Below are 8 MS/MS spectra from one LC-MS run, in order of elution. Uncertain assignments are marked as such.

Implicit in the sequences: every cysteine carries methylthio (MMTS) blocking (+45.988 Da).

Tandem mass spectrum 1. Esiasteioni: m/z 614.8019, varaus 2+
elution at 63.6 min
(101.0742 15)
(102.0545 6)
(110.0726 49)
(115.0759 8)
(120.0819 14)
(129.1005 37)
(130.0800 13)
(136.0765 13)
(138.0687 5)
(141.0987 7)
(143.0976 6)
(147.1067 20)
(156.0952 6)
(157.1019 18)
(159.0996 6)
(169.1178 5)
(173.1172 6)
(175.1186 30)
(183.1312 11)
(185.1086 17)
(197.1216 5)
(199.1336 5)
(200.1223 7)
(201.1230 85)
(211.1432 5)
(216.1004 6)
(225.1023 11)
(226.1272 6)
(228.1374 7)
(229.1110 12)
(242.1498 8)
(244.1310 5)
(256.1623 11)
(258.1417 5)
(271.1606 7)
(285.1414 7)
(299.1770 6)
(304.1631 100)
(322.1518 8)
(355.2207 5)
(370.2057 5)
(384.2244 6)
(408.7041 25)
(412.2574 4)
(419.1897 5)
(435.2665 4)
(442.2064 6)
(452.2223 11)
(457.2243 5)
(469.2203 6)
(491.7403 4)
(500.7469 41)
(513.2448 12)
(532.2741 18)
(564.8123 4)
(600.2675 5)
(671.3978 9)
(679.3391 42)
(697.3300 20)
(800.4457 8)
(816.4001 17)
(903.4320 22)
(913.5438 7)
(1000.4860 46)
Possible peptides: {"DIPSHFLDER": "near certain, 99%"}
Ion assignments: {"102.0545": "imm. E", "110.0726": "imm. H", "120.0819": "imm. F", "175.1186": "y1", "201.1230": "a2", "211.1432": "int IP", "304.1631": "y2", "322.1518": "int PSH", "408.7041": "y6 2+", "419.1897": "y3", "452.2223": "y7 2+", "469.2203": "int PSHF", "491.7403": "y8-H2O 2+", "500.7469": "y8 2+", "513.2448": "int HFLD", "532.2741": "y4", "679.3391": "y5", "697.3300": "b6", "816.4001": "y6", "903.4320": "y7", "1000.4860": "y8"}

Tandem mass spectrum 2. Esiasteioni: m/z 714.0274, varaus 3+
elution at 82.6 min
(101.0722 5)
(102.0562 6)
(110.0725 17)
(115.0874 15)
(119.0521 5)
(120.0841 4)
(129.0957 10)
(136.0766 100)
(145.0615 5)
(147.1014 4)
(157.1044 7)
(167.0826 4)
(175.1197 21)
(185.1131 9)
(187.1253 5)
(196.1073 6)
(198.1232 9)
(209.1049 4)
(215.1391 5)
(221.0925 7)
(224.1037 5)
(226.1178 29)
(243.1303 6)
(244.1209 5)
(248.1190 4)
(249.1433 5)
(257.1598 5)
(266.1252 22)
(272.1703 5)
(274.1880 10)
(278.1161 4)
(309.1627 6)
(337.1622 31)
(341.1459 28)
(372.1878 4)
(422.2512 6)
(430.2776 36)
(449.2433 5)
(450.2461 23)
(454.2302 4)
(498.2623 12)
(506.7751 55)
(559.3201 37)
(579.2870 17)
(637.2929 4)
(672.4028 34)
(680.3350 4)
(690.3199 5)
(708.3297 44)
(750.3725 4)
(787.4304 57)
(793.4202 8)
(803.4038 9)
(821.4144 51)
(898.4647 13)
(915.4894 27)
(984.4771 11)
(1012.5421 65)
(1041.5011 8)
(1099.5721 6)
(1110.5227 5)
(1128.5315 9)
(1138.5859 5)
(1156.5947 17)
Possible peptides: {"AGHAIEELYGSPQDIEGVVR": "near certain, 99%"}
Ion assignments: {"101.0722": "a2", "102.0562": "imm. E", "110.0725": "imm. H", "136.0766": "imm. Y", "145.0615": "int GS", "175.1197": "y1", "198.1232": "int PQ-CO", "209.1049": "int HA", "221.0925": "int YG", "226.1178": "int PQ", "257.1598": "y2-NH3", "266.1252": "b3", "274.1880": "y2", "337.1622": "b4", "341.1459": "int PQD", "422.2512": "a5", "430.2776": "y4", "449.2433": "y8-H2O 2+", "450.2461": "b5", "454.2302": "int PQDI", "498.2623": "y9-NH3 2+", "506.7751": "y9 2+", "559.3201": "y5", "579.2870": "b6", "672.4028": "y6", "680.3350": "a7", "690.3199": "b7-H2O", "708.3297": "b7", "787.4304": "y7", "793.4202": "a8", "803.4038": "b8-H2O", "821.4144": "b8", "898.4647": "y8-NH3", "915.4894": "y8", "984.4771": "b9", "1012.5421": "y9", "1041.5011": "b10", "1099.5721": "y10", "1110.5227": "b11-H2O", "1128.5315": "b11", "1138.5859": "y11-H2O", "1156.5947": "y11"}

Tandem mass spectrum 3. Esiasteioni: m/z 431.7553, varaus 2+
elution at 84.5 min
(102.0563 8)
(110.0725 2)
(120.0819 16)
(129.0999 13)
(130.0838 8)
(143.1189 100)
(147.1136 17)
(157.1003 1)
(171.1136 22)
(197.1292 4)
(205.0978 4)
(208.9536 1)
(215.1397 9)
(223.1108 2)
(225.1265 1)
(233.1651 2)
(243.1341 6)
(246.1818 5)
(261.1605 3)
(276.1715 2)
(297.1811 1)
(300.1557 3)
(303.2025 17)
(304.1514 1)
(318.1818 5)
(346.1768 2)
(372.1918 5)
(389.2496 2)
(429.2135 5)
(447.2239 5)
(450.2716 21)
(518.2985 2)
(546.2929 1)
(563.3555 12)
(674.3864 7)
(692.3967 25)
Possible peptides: {"GLEIFGVK": "toss-up, 50%", "GLELFGVK": "toss-up, 50%"}
I/L variants: identical fragment masses.
Ion assignments for the first candidate: {"102.0563": "imm. E", "120.0819": "imm. F", "130.0838": "y1-NH3", "143.1189": "a2", "147.1136": "y1", "171.1136": "b2", "205.0978": "int FG", "215.1397": "int LE-CO", "233.1651": "int IF-CO", "243.1341": "int LE", "246.1818": "y2", "261.1605": "int IF", "300.1557": "b3", "303.2025": "y3", "318.1818": "int IFG", "447.2239": "int EIFG", "450.2716": "y4", "563.3555": "y5", "674.3864": "y6-H2O", "692.3967": "y6"}

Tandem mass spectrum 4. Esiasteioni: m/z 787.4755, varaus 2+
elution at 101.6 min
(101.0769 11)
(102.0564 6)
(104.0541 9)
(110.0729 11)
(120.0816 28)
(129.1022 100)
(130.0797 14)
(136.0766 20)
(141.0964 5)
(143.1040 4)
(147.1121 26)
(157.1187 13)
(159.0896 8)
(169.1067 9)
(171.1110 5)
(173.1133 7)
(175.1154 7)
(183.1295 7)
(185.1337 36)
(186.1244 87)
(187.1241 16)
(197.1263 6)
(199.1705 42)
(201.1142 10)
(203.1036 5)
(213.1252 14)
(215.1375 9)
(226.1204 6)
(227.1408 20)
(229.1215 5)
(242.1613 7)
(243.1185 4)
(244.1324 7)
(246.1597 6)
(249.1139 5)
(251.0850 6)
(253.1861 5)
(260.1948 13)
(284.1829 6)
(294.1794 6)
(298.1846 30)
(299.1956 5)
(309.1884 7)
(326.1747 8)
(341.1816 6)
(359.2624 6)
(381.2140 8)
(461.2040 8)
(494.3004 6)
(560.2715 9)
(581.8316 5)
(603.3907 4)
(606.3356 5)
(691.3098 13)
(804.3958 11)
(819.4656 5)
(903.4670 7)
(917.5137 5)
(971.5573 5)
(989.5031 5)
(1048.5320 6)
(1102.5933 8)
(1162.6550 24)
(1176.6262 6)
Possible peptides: {"LIGKPEAYVMIVLK": "very likely, 90%"}
Ion assignments: {"102.0564": "imm. E", "104.0541": "imm. M", "129.1022": "y1-H2O", "136.0766": "imm. Y", "147.1121": "y1", "260.1948": "y2", "359.2624": "y3", "581.8316": "y10 2+", "603.3907": "y5", "971.5573": "b9", "1102.5933": "b10", "1162.6550": "y10"}

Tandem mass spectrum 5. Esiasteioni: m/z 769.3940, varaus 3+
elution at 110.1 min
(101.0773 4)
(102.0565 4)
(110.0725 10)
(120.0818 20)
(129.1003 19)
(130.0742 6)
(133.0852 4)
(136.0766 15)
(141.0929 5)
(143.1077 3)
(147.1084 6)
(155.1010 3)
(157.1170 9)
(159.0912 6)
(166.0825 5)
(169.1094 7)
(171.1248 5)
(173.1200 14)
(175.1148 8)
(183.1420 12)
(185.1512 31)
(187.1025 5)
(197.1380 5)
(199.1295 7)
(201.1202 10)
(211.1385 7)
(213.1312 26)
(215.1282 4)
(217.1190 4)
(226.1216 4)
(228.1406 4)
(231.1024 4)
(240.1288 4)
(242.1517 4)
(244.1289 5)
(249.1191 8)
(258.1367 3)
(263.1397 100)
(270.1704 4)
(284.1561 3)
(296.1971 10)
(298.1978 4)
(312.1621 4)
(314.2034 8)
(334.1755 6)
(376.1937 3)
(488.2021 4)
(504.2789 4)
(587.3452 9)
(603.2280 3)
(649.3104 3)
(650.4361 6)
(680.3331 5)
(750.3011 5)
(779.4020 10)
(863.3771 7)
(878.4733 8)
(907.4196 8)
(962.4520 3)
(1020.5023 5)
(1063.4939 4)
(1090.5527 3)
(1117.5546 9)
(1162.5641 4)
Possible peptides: {"DTGVHGLVVPDVPLEETEMLR": "very likely, 90%"}
Ion assignments: {"110.0725": "imm. H", "680.3331": "b7", "779.4020": "b8", "878.4733": "b9", "907.4196": "y7", "1020.5023": "y8", "1090.5527": "b11", "1117.5546": "y9"}

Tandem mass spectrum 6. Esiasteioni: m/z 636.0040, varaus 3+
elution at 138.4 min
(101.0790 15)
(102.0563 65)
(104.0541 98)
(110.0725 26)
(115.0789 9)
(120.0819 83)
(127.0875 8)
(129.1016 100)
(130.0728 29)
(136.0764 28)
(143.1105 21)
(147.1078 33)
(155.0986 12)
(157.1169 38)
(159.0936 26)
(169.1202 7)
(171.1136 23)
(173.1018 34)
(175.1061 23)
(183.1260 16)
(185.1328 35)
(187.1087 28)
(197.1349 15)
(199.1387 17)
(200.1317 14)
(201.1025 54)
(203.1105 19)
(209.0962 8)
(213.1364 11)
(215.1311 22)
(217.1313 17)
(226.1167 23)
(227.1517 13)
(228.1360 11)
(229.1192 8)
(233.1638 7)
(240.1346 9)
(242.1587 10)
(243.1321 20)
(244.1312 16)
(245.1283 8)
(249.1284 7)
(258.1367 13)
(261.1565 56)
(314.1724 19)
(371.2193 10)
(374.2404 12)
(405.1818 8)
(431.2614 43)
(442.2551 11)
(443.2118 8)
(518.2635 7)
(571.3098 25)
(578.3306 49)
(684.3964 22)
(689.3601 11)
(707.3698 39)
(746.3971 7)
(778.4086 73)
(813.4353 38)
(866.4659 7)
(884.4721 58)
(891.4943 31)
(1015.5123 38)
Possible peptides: {"KELAELEAMLAEFGLNK": "near certain, 99%"}
Ion assignments: {"102.0563": "imm. E", "104.0541": "imm. M", "120.0819": "imm. F", "129.1016": "y1-H2O", "171.1136": "int GL", "228.1360": "int LN", "240.1346": "b2-H2O", "243.1321": "int EL", "244.1312": "y2-NH3", "261.1565": "y2", "314.1724": "int ELA", "374.2404": "y3", "431.2614": "y4", "443.2118": "int ELAE", "571.3098": "b5", "578.3306": "y5", "684.3964": "b6", "689.3601": "y6-H2O", "707.3698": "y6", "778.4086": "y7", "813.4353": "b7", "866.4659": "b8-H2O", "884.4721": "b8", "891.4943": "y8", "1015.5123": "b9"}

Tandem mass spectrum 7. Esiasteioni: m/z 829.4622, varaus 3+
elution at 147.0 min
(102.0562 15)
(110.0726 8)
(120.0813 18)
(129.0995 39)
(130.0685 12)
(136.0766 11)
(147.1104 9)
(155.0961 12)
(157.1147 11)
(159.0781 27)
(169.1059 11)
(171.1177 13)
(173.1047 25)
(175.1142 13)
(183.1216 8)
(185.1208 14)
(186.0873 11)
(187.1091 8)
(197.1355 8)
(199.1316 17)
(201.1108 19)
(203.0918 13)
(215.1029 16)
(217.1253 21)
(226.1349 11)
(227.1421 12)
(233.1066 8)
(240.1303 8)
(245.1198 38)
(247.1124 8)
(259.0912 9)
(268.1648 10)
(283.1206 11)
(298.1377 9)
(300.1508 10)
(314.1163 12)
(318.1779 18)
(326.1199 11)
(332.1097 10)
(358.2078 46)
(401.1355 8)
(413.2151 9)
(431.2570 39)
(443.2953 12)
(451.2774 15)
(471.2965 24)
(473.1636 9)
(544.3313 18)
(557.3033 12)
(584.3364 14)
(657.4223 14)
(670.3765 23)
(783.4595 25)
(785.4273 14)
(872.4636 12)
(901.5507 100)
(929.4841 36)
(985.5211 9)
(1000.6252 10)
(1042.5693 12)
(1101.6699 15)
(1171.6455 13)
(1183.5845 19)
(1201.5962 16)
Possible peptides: {"KELDALLSDESLATVPFLILGNK": "near certain, 99%"}
Ion assignments: {"102.0562": "imm. E", "120.0813": "imm. F", "147.1104": "y1", "240.1303": "b2-H2O", "318.1779": "y3", "332.1097": "int SDE", "431.2570": "y4", "451.2774": "y8 2+", "471.2965": "int PFLI", "557.3033": "b5", "657.4223": "y6", "670.3765": "b6", "783.4595": "b7", "901.5507": "y8", "985.5211": "b9", "1000.6252": "y9", "1101.6699": "y10", "1183.5845": "b11-H2O", "1201.5962": "b11"}

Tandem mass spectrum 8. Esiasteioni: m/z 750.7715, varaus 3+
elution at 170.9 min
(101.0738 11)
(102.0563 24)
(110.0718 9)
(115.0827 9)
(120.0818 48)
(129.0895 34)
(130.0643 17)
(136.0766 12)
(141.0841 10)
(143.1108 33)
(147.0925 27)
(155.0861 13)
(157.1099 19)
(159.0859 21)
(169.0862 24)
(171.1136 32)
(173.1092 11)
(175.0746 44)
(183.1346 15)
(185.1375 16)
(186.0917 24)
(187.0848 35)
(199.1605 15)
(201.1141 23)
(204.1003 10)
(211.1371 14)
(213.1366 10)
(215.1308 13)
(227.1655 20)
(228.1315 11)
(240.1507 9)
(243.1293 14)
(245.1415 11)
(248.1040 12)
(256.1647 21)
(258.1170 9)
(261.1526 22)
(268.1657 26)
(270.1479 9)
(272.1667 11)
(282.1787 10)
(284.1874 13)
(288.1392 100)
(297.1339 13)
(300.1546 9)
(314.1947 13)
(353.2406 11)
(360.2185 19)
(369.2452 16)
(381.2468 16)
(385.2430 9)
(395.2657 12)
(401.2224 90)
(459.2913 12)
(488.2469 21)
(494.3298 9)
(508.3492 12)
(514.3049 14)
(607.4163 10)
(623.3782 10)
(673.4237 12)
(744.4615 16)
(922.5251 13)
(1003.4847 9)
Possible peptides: {"APLLIVAEDITGEALATLVVNK": "very likely, 90%"}
Ion assignments: {"102.0563": "imm. E", "261.1526": "y2", "282.1787": "b3", "360.2185": "y3", "395.2657": "b4", "459.2913": "y4", "508.3492": "b5", "607.4163": "b6", "673.4237": "y6", "744.4615": "y7", "922.5251": "b9"}

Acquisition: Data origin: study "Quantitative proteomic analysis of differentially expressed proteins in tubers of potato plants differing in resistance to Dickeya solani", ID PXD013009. The biological material was derived from Solanum tuberosum. The study compares tuber proteomes of potato cultivars and diploid Solanum hybrid clones that are highly resistant or susceptible to the soft-rot bacterium Dickeya solani. Tubers were wounded and inoculated with bacteria, mock-inoculated with water, or left intact, and sampled 8 hours later for label-free proteomics. Conditions of this sample: material: tuber tissue. Proteins were proteolysed with trypsin. The instrument used was Q Exactive.